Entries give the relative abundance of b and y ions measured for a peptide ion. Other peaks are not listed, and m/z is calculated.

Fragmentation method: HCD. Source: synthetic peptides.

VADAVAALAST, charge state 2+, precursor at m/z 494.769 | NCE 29
120.066 78 y1
171.113 80 b2
207.098 100 y2
278.135 9 y3
286.140 56 b3
357.177 69 b4
391.219 9 y4
456.245 20 b5
462.256 3 y5
527.282 23 b6
533.293 3 y6
598.320 64 b7
632.361 2 y7
711.404 33 b8

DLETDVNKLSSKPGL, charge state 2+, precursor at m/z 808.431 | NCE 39
132.102 4 y1
189.123 5 y2
229.118 54 b2
286.176 100 y3
358.161 25 b3
414.271 12 y4
459.209 7 b4
501.303 4 y5
558.283 2 b10++
574.235 10 b5
588.335 11 y6
673.304 5 b6
701.419 6 y7
829.514 4 y8
943.557 3 y9
1028.526 5 b9
1042.625 2 y10
1115.558 2 b10
1157.652 2 y11

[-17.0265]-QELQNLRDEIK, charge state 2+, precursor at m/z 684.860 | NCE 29
147.113 94 y1
241.082 3 b2
260.197 100 y2
354.166 20 b3
389.239 20 y3
444.251 5 y7++
482.225 11 b4
490.743 3 b8++
504.266 8 y4
508.280 17 y8++
555.265 4 b9++
564.822 28 y9++
596.267 9 b5
660.367 14 y5
709.352 8 b6
773.452 8 y6
865.453 5 b7
887.495 16 y7
980.480 20 b8
1015.553 5 y8
1109.522 73 b9
1222.606 39 b10

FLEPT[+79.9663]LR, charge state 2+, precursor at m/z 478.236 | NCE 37
175.119 89 y1
261.160 79 b2
283.639 20 y4++
288.203 100 y2
390.202 4 b3
566.270 14 y4
695.312 3 y5
808.396 4 y6

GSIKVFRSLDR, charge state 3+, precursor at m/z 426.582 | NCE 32
145.061 3 b2
175.119 29 y1
323.685 1 y5++
397.219 9 y6++
403.230 2 y3
446.754 48 y7++
490.262 8 y4
510.801 100 y8++
567.343 23 y9++
610.859 2 y10++